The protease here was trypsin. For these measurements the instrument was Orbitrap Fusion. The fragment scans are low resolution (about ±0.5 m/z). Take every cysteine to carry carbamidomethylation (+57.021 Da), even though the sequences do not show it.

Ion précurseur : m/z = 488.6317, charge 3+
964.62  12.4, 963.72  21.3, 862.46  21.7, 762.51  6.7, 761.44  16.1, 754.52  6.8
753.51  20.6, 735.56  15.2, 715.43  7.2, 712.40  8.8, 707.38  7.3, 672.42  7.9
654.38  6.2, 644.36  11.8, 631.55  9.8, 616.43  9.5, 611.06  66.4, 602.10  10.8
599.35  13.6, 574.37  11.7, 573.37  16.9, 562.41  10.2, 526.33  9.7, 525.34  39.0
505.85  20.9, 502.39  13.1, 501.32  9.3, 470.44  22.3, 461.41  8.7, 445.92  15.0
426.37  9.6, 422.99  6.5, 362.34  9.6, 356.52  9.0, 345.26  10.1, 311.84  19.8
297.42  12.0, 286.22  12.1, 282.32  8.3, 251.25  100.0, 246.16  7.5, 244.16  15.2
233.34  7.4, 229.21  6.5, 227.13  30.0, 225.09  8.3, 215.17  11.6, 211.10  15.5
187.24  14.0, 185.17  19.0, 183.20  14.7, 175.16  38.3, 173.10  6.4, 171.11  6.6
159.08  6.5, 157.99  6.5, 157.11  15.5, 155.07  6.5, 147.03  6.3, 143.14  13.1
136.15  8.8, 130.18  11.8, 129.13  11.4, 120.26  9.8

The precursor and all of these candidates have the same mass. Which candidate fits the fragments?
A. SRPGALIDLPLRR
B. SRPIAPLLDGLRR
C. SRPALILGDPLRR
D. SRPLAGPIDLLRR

(B)

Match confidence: 99%
Annotated peaks:
157.11 → y1-H2O
171.11 → b3²⁺
175.16 → y1
227.13 → b2-NH3
244.16 → b2
251.25 → y4²⁺
311.84 → b6²⁺
426.37 → y3-H2O
470.44 → y8²⁺
501.32 → y4
505.85 → y9²⁺
525.34 → b5
526.33 → b5 M+1
562.41 → y10²⁺
599.35 → y5-NH3
602.10 → y11-H2O²⁺
611.06 → y11²⁺
616.43 → y5
712.40 → y6-NH3
735.56 → b7
963.72 → b9
964.62 → b9 M+1